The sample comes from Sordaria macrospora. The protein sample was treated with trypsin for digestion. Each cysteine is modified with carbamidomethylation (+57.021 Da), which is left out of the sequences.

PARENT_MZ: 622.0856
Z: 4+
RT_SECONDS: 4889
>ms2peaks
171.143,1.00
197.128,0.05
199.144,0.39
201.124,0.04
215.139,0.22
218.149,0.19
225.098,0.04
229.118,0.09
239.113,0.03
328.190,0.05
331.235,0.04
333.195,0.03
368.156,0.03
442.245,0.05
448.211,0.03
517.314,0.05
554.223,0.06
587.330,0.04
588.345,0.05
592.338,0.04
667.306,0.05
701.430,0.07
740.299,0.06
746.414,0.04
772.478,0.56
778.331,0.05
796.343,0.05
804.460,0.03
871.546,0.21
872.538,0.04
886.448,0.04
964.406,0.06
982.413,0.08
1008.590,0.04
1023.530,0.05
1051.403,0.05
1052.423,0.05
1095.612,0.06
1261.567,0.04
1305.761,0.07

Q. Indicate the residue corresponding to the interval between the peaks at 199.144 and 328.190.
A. The separation is 129.046, consistent with glutamate (E) at residue mass 129.043.

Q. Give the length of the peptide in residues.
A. Residue count: 22.

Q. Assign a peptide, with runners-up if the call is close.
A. VVEIADTHEWPISHVALAWIAK [99%]

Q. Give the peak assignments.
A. 218.149 is y2 | 331.235 is y3 | 517.314 is y4 | 588.345 is y5 | 701.430 is y6 | 772.478 is y7 | 871.546 is y8 | 1008.590 is y9 | 1095.612 is y10 | 1305.761 is y12 | 746.414 is y13²⁺ | 199.144 is b2 | 328.190 is b3 | 201.124 is y2-NH3 | 225.098 is internal SH | 229.118 is internal VE | 239.113 is internal TH | 368.156 is internal THE | 442.245 is internal ALAW

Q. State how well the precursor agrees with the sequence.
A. Error in ppm: -1.3 (calculated m/z 622.0864).